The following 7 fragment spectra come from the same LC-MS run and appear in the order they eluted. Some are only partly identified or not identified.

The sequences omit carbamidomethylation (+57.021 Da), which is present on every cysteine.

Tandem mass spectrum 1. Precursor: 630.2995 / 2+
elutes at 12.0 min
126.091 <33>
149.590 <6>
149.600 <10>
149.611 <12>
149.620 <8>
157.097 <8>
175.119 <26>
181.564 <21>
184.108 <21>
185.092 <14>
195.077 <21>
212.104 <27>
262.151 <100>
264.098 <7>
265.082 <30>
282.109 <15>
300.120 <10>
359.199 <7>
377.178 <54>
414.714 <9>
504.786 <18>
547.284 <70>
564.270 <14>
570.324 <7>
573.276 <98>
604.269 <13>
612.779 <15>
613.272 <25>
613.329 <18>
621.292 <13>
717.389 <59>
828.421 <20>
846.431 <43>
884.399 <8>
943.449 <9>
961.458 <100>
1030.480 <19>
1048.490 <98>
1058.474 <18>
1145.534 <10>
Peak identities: 175.119 -> y1 +R, 262.151 -> y2 +S, 1048.490 -> y8, 573.276 -> y9^2 +P, 212.104 -> b2 +NP, 1030.480 -> y8-H2O, 564.270 -> y9-H2O^2, 195.077 -> b2-NH3, 184.108 -> a2, 621.292 -> precursor-H2O^2, 126.091 -> imm. K(ac)-NH3
Best candidate: NPTK(+42.01)QEEESR [about even]

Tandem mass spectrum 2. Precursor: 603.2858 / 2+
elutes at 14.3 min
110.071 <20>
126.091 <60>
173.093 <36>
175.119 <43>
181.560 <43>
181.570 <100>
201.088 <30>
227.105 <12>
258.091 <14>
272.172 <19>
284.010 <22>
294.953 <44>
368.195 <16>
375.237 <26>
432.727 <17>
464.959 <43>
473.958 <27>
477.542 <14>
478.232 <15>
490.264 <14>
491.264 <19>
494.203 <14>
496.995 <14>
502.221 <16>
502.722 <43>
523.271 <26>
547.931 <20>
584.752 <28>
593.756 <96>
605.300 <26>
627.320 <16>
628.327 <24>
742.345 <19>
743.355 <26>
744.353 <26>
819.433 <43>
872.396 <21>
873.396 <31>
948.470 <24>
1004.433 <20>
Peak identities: 175.119 -> y1 +R, 491.264 -> y4 +NTT, 605.300 -> y5 +N, 819.433 -> y7 +TL, 948.470 -> y8 +E, 523.271 -> y9^2 +P, 258.091 -> b2 +CP
Best candidate: CPETLNNTTR [highly likely]
Probable second peptide in the scan: EAMEDHDLSR, charge 2, m/z 601.76; its peaks: 201.088 -> b2, 375.237 -> y3, 490.264 -> y4, 627.320 -> y5, 742.345 -> y6

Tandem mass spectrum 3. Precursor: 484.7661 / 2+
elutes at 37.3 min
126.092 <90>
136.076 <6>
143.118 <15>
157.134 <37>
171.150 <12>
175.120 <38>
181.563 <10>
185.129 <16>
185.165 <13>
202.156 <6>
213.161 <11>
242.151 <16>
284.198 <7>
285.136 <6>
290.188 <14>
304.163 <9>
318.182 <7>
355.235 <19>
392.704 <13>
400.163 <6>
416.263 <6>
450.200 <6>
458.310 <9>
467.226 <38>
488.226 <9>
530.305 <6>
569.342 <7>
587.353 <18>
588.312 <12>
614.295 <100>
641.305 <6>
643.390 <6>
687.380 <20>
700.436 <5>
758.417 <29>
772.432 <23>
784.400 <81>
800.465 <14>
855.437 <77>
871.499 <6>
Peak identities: 175.120 -> y1 +R, 304.163 -> y2 +E, 467.226 -> y3 +Y, 614.295 -> y4 +F, 784.400 -> y5 +K(+42.01), 392.704 -> y5^2, 855.437 -> y6 +A, 185.129 -> b2 +LA, 355.235 -> b3 +K(+42.01), 450.200 -> y3-NH3, 157.134 -> a2, 242.151 -> int. AK(+42.01), 290.188 -> int. K(+42.01)F-CO, 318.182 -> int. K(+42.01)F, 126.092 -> imm. K(ac)-NH3, 136.076 -> imm. Y, 143.118 -> imm. K(ac)
Best candidate: LAK(+42.01)FYER [highly likely]

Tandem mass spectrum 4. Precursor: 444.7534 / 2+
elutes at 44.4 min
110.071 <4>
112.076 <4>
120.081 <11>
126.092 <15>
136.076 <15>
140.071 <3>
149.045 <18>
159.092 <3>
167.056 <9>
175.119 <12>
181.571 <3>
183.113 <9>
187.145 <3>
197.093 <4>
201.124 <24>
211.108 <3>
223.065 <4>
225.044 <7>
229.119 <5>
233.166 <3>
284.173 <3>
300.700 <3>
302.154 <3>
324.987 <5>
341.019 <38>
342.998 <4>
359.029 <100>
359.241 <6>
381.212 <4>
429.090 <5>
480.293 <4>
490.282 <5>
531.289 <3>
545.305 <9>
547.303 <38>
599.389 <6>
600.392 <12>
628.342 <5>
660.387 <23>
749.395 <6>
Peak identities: 175.119 -> y1 +R, 359.241 -> y3 +LA, 490.282 -> y4 +M, 547.303 -> y5 +G, 660.387 -> y6 +I, 229.119 -> b2 +EV, 211.108 -> b2-H2O, 381.212 -> b4-H2O, 201.124 -> a2, 302.154 -> int. IGM
Best candidate: EVIGMLAR [highly likely]

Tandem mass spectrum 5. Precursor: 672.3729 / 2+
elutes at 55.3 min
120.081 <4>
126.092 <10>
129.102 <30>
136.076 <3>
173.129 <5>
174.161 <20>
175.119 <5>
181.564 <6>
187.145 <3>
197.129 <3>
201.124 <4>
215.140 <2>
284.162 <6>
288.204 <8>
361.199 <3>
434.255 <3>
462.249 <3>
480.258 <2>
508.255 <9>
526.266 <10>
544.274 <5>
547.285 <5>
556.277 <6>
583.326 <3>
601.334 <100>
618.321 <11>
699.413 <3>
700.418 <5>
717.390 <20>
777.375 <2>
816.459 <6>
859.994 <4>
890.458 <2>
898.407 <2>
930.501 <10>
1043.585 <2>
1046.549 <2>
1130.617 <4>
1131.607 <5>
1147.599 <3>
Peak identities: no assignments
Best candidate: unassigned

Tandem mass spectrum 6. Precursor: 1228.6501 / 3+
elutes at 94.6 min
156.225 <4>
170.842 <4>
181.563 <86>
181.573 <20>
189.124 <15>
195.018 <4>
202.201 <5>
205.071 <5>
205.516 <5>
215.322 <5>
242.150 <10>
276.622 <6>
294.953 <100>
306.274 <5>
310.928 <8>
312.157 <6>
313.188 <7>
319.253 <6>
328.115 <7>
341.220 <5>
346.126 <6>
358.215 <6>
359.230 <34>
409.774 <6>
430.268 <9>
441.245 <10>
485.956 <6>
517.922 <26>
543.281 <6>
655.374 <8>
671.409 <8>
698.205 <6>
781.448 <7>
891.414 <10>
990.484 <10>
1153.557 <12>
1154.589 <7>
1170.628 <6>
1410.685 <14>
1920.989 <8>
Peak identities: no assignments
Best candidate: no reliable match

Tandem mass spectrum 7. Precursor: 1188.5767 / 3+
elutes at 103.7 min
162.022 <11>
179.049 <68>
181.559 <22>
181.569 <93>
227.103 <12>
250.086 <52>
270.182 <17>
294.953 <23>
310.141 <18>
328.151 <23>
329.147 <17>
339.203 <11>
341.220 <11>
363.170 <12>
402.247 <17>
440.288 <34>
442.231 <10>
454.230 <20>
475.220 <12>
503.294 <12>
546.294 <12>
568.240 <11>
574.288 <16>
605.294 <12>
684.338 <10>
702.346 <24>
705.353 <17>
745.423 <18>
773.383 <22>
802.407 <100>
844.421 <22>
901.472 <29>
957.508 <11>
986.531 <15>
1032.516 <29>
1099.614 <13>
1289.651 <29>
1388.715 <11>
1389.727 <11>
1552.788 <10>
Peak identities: no assignments
Best candidate: no reliable match

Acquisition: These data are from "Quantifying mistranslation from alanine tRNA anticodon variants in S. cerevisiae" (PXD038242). The specimen is from Saccharomyces cerevisiae. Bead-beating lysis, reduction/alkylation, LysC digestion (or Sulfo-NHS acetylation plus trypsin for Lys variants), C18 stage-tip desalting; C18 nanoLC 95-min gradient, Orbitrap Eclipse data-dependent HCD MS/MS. The sample: material: cells; medium: medium lacking leucine and uracil. Digestion of the proteins employed trypsin. MS instrument: Orbitrap Eclipse | fragmentation: HCD.